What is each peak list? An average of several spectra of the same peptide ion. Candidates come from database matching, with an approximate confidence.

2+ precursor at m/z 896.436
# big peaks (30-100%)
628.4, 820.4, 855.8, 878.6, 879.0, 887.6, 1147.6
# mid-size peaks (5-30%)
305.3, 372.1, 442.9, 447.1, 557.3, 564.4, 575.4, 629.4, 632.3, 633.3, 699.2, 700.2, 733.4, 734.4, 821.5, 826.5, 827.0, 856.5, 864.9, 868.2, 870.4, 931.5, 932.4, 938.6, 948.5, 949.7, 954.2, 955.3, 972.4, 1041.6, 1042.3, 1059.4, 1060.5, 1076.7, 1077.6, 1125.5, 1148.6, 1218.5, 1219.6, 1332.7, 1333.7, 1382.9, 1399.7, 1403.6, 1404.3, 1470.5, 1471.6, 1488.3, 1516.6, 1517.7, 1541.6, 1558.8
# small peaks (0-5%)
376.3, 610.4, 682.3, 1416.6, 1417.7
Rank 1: QM(ox)IANAAQQSTGQAAASK
Reliability: 99%
Elemental formula: C71H122N24O28S | Calculated monoisotopic mass: 1790.8581 Da | Share of listed intensity explained: 68% | From protein: Mitochondrial import inner membrane translocase subunit tim16 (pam16, Q9C1W5) | Residues: 28-45 | Taxon: Schizosaccharomyces pombe | Order not fixed by the main ion series: Q1-M2, S17-K18
Peak labels: p-H2O²⁺ (887.6), b(6)-NH3 (628.4), y(9) (820.4), y(12) (1147.6), y(14) (1332.7), y(10) (948.5), y(7) (632.3), y(11) (1076.7), y(8) (733.4), b(10) (1059.4), y(13) (1218.5), b(9)-NH3 (955.3), y(16) (1516.6), b(7)-NH3 (699.2), y(9) isotope (821.5), y(12) isotope (1148.6), b(6)-NH3 isotope (629.4), b(10)-NH3 (1042.3), y(15) (1403.6), b(5)-NH3 or y(6)-H2O (557.3), y(5) (447.1), y(10)-NH3 (931.5), y(14) isotope (1333.7), b(14)-NH3 (1399.7), y(11) isotope (1077.6), b(16)-NH3 (1541.6), y(16) isotope (1517.7), b(10) isotope (1060.5), b(15)-NH3 isotope (1471.6), b(15)-NH3 (1470.5), b(9) (972.4), y(7) isotope (633.3), b(16) (1558.8), b(8)-H2O (826.5), b(3)-NH3 (372.1), y(6) (575.4), y(3) (305.3), y(8) isotope (734.4), b(7)-NH3 isotope (700.2), y(13) isotope (1219.6), b(10)-H2O (1041.6), y(10)-NH3 isotope (932.4), y(4) (376.3), b(14) (1416.6), b(14) isotope (1417.7)

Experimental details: The sample material stems from Schizosaccharomyces pombe. Fragmentation was done with CID. Fragments were measured at unit resolution, so match them within 0.5 m/z.